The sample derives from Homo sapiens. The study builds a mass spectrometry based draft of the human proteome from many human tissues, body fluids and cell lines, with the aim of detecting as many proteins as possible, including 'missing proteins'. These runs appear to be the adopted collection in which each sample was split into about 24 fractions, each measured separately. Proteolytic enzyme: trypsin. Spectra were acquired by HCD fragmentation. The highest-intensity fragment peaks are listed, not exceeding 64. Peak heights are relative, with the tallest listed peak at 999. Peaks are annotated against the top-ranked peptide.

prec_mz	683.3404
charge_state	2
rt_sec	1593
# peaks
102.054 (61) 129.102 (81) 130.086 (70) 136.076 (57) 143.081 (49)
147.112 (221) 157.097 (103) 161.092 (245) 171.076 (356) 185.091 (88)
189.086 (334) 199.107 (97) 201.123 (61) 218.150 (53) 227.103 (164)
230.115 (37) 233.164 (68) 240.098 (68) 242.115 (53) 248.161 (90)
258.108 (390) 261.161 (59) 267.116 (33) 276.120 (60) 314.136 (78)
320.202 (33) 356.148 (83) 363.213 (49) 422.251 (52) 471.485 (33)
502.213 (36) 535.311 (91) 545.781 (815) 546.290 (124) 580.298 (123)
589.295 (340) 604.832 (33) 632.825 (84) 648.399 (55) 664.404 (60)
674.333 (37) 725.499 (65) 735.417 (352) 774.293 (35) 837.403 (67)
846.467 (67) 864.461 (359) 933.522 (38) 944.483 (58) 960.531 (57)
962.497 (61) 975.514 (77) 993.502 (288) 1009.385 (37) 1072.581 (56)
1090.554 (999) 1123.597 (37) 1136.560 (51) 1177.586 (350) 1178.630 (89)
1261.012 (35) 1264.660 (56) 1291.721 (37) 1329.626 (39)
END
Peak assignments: 102.05 (immonium E) | 129.10 (y1-H2O) | 130.09 (y1-NH3) | 147.11 (y1) | 157.10 (int(SP-CO)) | 161.09 (a2) | 171.08 (b2-H2O) | 185.09 (int(SP)) | 189.09 (b2) | 199.11 (int(PE-CO)) | 201.12 (int(SI)) | 227.10 (int(PE)) | 248.16 (y2) | 258.11 (b3-H2O) | 276.12 (b3) | 314.14 (int(SPE)) | 356.15 (int(PEE)) | 502.21 (b5) | 545.78 (y9 2+) | 580.30 (y10-H2O 2+) | 589.30 (y10 2+) | 674.33 (p-H2O 2+) | 735.42 (y6) | 864.46 (y7) | 993.50 (y8) | 1090.55 (y9) | 1177.59 (y10)
Proposed peptide: TSSPEESIRMTK
Conf.: very high, 99%
Next best: none close
Modifications: none; Calculated mass: 1364.6606 Da; Explained intensity: 75%; Protein's organism: Homo sapiens; Precursor neutral mass: 1364.666 Da; Stretches of unproven order: T1-S2, S7-M10